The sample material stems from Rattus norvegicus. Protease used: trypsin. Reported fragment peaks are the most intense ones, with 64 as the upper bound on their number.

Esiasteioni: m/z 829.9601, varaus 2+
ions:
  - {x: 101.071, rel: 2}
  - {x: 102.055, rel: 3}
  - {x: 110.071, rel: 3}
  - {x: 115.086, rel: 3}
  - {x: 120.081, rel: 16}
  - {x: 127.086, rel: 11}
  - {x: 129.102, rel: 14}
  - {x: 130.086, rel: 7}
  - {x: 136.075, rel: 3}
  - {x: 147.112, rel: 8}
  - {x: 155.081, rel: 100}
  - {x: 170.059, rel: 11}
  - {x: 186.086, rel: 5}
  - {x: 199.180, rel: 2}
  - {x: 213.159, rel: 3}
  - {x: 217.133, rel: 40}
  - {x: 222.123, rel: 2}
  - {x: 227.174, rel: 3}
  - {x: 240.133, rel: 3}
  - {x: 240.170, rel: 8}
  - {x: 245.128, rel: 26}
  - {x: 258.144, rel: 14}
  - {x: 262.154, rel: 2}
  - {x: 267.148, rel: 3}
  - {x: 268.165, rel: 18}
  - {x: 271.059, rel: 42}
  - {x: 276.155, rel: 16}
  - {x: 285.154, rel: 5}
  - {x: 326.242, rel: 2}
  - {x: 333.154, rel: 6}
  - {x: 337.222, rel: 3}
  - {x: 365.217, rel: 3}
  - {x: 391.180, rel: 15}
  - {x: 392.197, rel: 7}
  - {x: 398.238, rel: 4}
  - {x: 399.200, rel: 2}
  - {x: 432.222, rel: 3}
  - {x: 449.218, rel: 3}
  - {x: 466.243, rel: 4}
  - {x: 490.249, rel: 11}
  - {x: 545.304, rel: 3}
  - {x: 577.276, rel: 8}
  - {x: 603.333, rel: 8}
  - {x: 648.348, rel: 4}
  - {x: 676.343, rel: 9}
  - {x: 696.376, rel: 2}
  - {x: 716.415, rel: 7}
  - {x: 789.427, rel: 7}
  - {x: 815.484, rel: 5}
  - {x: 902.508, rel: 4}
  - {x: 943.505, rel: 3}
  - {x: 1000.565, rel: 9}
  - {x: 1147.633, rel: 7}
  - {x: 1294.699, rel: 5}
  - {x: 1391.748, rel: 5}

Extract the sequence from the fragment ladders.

Neutral mass 1657.906 Da (precursor m/z 829.9601, 2+).

From the C-terminus, the y series, with water plus one proton (19.018) as its origin:
y1 147.112: +128.094 = K
y2 276.155: +129.043 = E
y3 391.180: +115.025 = D
y4 490.249: +99.069 = V
y5 603.333: +113.084 = L/I
y6 716.415: +113.082 = L/I
y7 815.484: +99.069 = V
y9 1000.565: +185.081 = perhaps A + N, or G + Q (order unknown)
y10 1147.633: +147.068 = F
y11 1294.699: +147.066 = F
y12 1391.748: +97.049 = P
Mass difference, last y ion to MH+: 267.16 = a stretch of undetermined residues

With a proton (1.007) as the starting point, the b ladder from the N-terminus reads:
b2 155.081: +154.074 = perhaps G + P (order unknown)
b3 268.165: +113.084 = L/I
b4 365.217: +97.052 = P
b? 943.505: +578.288 = a stretch of undetermined residues

Sequence with mass gaps: [154.074]LPFF[185.081]VLLVDEK. L is written for L/I.

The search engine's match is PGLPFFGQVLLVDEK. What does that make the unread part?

154.074: PG, 154.074 by calculation
185.081: GQ, 185.080 by calculation
Total: 1657.908 Da calculated, 1657.906 Da from the precursor.

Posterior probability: 99%
Ions assigned: 155.081 b2+, 217.133 int PF-CO, 245.128 int PF, 268.165 b3+, 276.155 y2+, 120.081 Imm-F, 391.180 y3+, 258.144 y2-H2O+, 129.102 y1-H2O+, 490.249 y4+, 127.086 a2+, 676.343 int PFFGQV, 1000.565 y9+, 577.276 int PFFGQ, 603.333 y5+, 240.170 a3+, 147.112 y1+, 716.415 y6+, 1147.633 y10+, 130.086 y1-NH3+, 392.197 int PFF, 333.154 int FGQ, 815.484 y7+, 1391.748 y12+, 285.154 int GQV, 1294.699 y11+, 186.086 int GQ, 398.238 int GQVL, 432.222 int FGQV, 337.222 a4+, 449.218 int PFFG, 943.505 b9+, 213.159 int VL, 227.174 int LL, 102.055 Imm-E, 365.217 b4+, 101.071 Imm-Q, 696.376 y12++, 326.242 int VLL, 199.180 int LL-CO